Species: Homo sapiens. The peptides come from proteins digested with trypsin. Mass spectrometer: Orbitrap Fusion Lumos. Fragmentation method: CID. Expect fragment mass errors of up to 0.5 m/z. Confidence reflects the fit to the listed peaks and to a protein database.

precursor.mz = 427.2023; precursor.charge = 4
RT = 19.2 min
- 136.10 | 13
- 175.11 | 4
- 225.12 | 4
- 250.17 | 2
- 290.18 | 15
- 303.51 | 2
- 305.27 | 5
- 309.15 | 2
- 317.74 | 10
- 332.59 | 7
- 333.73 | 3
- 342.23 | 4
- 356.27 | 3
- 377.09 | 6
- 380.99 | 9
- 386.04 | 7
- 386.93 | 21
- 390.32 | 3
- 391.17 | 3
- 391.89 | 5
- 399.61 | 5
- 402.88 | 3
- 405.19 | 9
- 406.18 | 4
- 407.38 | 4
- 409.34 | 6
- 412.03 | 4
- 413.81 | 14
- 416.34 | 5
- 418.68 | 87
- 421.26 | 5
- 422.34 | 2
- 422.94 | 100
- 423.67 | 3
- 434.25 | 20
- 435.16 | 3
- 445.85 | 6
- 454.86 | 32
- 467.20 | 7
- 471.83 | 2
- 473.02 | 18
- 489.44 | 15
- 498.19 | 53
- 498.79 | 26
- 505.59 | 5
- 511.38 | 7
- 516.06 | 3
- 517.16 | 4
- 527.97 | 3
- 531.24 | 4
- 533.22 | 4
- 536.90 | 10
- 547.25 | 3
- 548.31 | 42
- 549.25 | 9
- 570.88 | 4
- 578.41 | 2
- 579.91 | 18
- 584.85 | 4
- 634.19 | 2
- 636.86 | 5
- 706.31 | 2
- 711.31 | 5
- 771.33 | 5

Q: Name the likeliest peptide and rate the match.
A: (tmtpro)-ENYSHHTQDDR - high, 99%

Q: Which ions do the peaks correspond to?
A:
- Imm-Y, 136.10
- y1+, 175.11
- y2+, 290.18
- y5++, 317.74
- y3+, 405.19
- prec-H2O++++, 422.94
- b1+, 434.25
- b1+ iso1, 435.16
- y7++, 454.86
- b9+++, 473.02
- y8-H2O++, 489.44
- y8++, 498.19
- y4+, 533.22
- b6++, 536.90
- b2+, 548.31
- b2+ iso1, 549.25
- y9++, 579.91
- y5+, 634.19
- y10++, 636.86
- b3+, 711.31
- y6+, 771.33

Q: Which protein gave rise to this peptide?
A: TATA-binding protein-associated factor 2N (TAF15, Q92804), residues 154 to 164.

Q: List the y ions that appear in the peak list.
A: y1, y2, y3, y4, y5, y6, y7, y8, y9 and y10.

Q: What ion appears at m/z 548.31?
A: The identity of the m/z 548.31 peak is b2+: the first 2 residues (EN), charge 1+.